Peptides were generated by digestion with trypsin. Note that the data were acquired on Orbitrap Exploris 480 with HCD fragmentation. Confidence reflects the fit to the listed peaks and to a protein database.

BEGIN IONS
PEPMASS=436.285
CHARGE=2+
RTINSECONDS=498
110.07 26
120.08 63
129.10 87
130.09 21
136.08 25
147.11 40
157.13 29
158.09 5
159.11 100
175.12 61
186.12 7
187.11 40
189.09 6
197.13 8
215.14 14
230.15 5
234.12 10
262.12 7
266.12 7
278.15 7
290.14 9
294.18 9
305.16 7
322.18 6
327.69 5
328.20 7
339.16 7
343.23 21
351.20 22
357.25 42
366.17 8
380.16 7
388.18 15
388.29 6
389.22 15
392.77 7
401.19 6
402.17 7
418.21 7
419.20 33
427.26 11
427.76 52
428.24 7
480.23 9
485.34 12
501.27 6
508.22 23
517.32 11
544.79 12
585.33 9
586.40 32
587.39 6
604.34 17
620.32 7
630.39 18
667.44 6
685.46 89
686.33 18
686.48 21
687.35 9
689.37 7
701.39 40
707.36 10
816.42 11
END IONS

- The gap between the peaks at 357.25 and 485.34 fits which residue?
  Here the gap is 128.09, a match for lysine (K) with its residue mass of 128.09.

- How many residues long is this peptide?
  The peptide has 8 residues.

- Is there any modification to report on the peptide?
  No, nothing to report.

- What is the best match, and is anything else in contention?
  SVVTKPIK - very strong

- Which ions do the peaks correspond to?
  147.11 -> y1 | 357.25 -> y3 | 485.34 -> y4 | 586.40 -> y5 | 685.46 -> y6 | 343.23 -> y6(2+) | 392.77 -> y7(2+) | 187.11 -> b2 | 129.10 -> y1-H2O | 130.09 -> y1-NH3 | 159.11 -> a2